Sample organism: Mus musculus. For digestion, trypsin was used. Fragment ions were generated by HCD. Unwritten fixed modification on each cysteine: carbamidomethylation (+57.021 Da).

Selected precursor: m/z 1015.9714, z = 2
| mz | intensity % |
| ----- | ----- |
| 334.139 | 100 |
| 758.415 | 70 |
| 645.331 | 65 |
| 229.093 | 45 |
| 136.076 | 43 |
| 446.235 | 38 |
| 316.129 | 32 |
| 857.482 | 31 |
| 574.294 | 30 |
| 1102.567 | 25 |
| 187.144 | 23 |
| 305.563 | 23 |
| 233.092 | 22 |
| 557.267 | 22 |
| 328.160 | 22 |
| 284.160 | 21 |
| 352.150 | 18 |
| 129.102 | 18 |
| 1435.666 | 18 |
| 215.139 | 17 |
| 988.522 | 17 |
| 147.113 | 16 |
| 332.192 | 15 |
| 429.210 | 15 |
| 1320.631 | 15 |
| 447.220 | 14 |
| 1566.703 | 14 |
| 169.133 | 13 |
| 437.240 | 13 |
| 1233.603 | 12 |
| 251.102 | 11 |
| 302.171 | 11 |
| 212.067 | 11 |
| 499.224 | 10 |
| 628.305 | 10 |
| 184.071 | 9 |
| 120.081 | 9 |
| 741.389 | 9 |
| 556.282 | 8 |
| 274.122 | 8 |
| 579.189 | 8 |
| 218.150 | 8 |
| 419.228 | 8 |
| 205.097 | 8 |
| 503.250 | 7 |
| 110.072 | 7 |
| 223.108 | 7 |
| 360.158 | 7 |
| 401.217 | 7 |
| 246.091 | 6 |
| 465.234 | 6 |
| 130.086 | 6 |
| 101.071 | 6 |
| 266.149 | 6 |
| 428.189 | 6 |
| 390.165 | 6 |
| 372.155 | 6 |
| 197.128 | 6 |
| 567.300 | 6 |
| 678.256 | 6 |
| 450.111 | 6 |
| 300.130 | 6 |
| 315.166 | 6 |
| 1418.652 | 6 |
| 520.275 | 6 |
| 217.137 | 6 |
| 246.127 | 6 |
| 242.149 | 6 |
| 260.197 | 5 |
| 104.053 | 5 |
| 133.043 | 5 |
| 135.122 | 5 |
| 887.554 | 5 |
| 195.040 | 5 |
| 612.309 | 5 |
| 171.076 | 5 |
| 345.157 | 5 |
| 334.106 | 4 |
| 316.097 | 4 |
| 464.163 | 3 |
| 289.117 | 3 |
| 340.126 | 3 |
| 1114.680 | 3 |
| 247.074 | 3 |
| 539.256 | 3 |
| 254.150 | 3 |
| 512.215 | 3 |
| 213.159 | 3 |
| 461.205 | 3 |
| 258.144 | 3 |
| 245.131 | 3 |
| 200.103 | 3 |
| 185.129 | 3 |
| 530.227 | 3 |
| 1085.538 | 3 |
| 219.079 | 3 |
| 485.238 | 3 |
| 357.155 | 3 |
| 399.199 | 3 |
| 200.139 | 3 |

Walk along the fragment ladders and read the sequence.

The precursor has m/z 1015.9714 and charge 2+, which gives a neutral mass of 2029.928 Da.

Reading from the C-terminal end, the y series starts at water plus a proton (19.018):
y1 147.113: +128.095 = K
y2 218.150: +71.037 = A
y3 332.192: +114.042 = N
y4 446.235: +114.043 = N
y5 574.294: +128.059 = Q
y6 645.331: +71.037 = A
y7 758.415: +113.084 = L/I
y8 857.482: +99.067 = V
y9 988.522: +131.040 = M
y10 1102.567: +114.045 = N
y11 1233.603: +131.036 = M
y12 1320.631: +87.028 = S
y13 1435.666: +115.035 = D
y14 1566.703: +131.037 = M
From the last y ion up to MH+: 464.23 = a gap that this step does not resolve

b series read N-terminus first; origin at a proton (1.007):
b2 251.102: +250.095 = possibly S + Y (order not shown)
b3 352.150: +101.048 = T
b4 465.234: +113.084 = L/I

Sequence with mass gaps: <250.095>TLMDSMNMVLAQNNAK. Read L as L or I.

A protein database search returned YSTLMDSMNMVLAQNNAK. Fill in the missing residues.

250.095 Da is YS, whose residues add up to 250.095.
Peptide mass: 2029.927 Da (calculated).

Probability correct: 0.99
Marked peaks: 147.113 = y1, 218.150 = y2, 332.192 = y3, 446.235 = y4, 574.294 = y5, 645.331 = y6, 758.415 = y7, 857.482 = y8, 988.522 = y9, 1102.567 = y10, 1233.603 = y11, 1320.631 = y12, 1435.666 = y13, 1566.703 = y14, 251.102 = b2, 352.150 = b3, 465.234 = b4, 129.102 = y1-H2O, 130.086 = y1-NH3, 200.139 = y2-H2O, 315.166 = y3-NH3, 429.210 = y4-NH3, 557.267 = y5-NH3, 628.305 = y6-NH3, 741.389 = y7-NH3, 1085.538 = y10-NH3, 233.092 = b2-H2O, 334.139 = b3-H2O, 447.220 = b4-H2O, 223.108 = a2, 437.240 = a4, 185.129 = internal LA, 187.144 = internal TL-CO, 197.128 = internal TL-H2O, 200.103 = internal AQ, 213.159 = internal VL, 215.139 = internal TL, 217.137 = internal LM-CO, 219.079 = internal SM, 229.093 = internal NN, 245.131 = internal LM, 246.091 = internal MN, 247.074 = internal MD, 284.160 = internal STL-H2O, 300.130 = internal NNA, 302.171 = internal STL, 316.097 = internal MDS-H2O, 334.106 = internal MDS, 345.157 = internal NMV, 360.158 = internal LMD, 428.189 = internal AQNN, 461.205 = internal TLMD, 464.163 = internal SMNM, 101.071 = imm. Q, 104.053 = imm. M, 136.076 = imm. Y